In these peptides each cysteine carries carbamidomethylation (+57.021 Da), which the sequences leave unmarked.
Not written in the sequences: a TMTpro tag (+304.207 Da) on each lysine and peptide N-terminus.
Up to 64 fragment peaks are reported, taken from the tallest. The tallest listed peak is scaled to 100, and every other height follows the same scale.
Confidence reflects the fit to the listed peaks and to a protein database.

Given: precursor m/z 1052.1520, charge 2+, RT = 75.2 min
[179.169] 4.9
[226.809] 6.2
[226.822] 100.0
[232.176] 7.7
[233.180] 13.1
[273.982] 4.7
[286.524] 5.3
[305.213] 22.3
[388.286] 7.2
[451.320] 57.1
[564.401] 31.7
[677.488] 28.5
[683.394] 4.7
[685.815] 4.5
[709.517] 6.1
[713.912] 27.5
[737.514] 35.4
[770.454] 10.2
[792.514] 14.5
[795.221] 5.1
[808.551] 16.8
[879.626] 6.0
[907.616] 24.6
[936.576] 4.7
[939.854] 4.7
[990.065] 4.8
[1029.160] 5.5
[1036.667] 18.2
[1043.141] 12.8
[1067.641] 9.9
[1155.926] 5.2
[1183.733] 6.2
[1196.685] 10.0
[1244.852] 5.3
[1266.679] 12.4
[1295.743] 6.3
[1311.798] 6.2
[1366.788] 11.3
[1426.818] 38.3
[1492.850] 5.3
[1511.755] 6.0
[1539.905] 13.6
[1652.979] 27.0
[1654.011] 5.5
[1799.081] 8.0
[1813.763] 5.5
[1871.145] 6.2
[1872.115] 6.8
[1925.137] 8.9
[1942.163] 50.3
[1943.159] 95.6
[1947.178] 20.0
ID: KAVEFQDILK
Confidence: 99%
Chemical formula: C79[13C]21H166N16[15N]6O25
Monoisotopic mass: 2102.2921 Da
Error: -1.3 ppm
Explained intensity: 51%
Bonds covered: 9 of 9
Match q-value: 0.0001
Residues the ladder does not order: none
Fragment ions:
[179.169] 4.9 (?)
[226.809] 6.2 (?)
[226.822] 100.0 (?)
[232.176] 7.7 (?)
[233.180] 13.1 (?)
[273.982] 4.7 (?)
[286.524] 5.3 (?)
[305.213] 22.3 (whole tag)
[388.286] 7.2 (?)
[451.320] 57.1 (y1)
[564.401] 31.7 (y2)
[677.488] 28.5 (y3)
[683.394] 4.7 (?)
[685.815] 4.5 (?)
[709.517] 6.1 (a1)
[713.912] 27.5 (b7^2)
[737.514] 35.4 (b1)
[770.454] 10.2 (b8^2)
[792.514] 14.5 (y4)
[795.221] 5.1 (?)
[808.551] 16.8 (b2)
[879.626] 6.0 (a3)
[907.616] 24.6 (b3)
[936.576] 4.7 (?)
[939.854] 4.7 (?)
[990.065] 4.8 (?)
[1029.160] 5.5 (?)
[1036.667] 18.2 (b4)
[1043.141] 12.8 (precursor-H2O^2)
[1067.641] 9.9 (y6)
[1155.926] 5.2 (?)
[1183.733] 6.2 (b5)
[1196.685] 10.0 (y7)
[1244.852] 5.3 (?)
[1266.679] 12.4 (?)
[1295.743] 6.3 (y8)
[1311.798] 6.2 (b6)
[1366.788] 11.3 (y9)
[1426.818] 38.3 (b7)
[1492.850] 5.3 (?)
[1511.755] 6.0 (?)
[1539.905] 13.6 (b8)
[1652.979] 27.0 (b9)
[1654.011] 5.5 (?)
[1799.081] 8.0 (?)
[1813.763] 5.5 (?)
[1871.145] 6.2 (?)
[1872.115] 6.8 (?)
[1925.137] 8.9 (?)
[1942.163] 50.3 (?)
[1943.159] 95.6 (?)
[1947.178] 20.0 (?)

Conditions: Digestion was done with trypsin. Analysis was carried out on Orbitrap Fusion Lumos.